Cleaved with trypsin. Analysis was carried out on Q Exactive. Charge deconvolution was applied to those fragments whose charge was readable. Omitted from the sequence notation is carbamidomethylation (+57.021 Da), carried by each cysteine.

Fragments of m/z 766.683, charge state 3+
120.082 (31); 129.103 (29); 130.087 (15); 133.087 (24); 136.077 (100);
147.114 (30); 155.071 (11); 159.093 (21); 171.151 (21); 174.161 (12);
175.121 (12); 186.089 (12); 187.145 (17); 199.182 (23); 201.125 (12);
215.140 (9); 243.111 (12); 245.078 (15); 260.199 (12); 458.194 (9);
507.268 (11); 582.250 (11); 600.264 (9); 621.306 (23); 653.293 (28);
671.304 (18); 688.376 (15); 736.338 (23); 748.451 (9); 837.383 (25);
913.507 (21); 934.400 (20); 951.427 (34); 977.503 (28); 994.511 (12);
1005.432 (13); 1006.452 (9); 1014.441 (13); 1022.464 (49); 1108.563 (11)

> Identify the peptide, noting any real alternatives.
EDLGGQALDDYVANTDNCSLK
P(correct): 0.90
Other candidates: none

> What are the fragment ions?
147.114 -> y1; 260.199 -> y2; 507.268 -> y4; 621.306 -> y5; 736.338 -> y6; 837.383 -> y7; 951.427 -> y8; 1022.464 -> y9; 245.078 -> b2; 600.264 -> b6; 671.304 -> b7; 1014.441 -> b10; 129.103 -> y1-H2O; 130.087 -> y1-NH3; 934.400 -> y8-NH3; 1005.432 -> y9-NH3; 582.250 -> b6-H2O; 653.293 -> b7-H2O; 186.089 -> int(GQ); 201.125 -> int(SL); 243.111 -> int(GGQ); 136.077 -> imm Y

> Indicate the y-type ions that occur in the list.
y1, y2, y4, y5, y6, y7, y8 and y9.

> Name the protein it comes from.
GTPase IMAP family member 5 (GIMAP5, Q96F15), residues 154 to 174.

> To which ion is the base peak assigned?
The ion observed at m/z 136.077 is imm Y. It represents the immonium ion of tyrosine.

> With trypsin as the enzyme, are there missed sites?
None present.